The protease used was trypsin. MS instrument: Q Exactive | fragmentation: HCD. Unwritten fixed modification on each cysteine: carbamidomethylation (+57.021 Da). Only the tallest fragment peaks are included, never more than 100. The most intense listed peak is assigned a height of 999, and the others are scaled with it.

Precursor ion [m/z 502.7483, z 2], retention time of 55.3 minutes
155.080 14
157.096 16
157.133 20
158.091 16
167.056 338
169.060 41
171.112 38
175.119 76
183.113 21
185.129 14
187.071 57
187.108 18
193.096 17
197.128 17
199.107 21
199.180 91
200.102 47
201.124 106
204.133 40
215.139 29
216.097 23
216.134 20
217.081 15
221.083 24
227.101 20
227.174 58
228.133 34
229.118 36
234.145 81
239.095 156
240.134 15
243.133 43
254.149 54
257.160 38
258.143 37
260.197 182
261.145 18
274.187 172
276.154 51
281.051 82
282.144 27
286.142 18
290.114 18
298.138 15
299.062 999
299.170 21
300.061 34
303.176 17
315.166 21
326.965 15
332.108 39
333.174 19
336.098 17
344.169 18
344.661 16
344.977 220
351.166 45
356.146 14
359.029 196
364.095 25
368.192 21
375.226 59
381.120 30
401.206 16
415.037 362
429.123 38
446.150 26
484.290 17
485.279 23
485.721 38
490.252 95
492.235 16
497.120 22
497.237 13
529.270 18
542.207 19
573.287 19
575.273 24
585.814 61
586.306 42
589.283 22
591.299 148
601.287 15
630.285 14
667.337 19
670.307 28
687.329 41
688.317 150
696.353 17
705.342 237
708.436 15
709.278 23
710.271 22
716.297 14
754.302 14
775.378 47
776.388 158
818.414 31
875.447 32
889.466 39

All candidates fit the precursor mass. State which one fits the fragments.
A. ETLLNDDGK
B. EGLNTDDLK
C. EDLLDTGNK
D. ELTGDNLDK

EGLNTDDLK, choice B. Matched b and y ions per candidate: 2 for A, 7 for B, 2 for C and 5 for D.

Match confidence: confident, 99%
Assigned peaks:
- y6, 705.342
- y2, 260.197
- y6-NH3, 688.317
- y5, 591.299
- y4, 490.252
- y3, 375.226
- b2, 187.071
- y6-H2O, 687.329
- b2-H2O, 169.060
- y8, 875.447
- b3-H2O, 282.144
- y5-H2O, 573.287
- y6-H2O++, 344.169
- y7-NH3++, 401.206
- y6-NH3++, 344.661
- b5-H2O, 497.237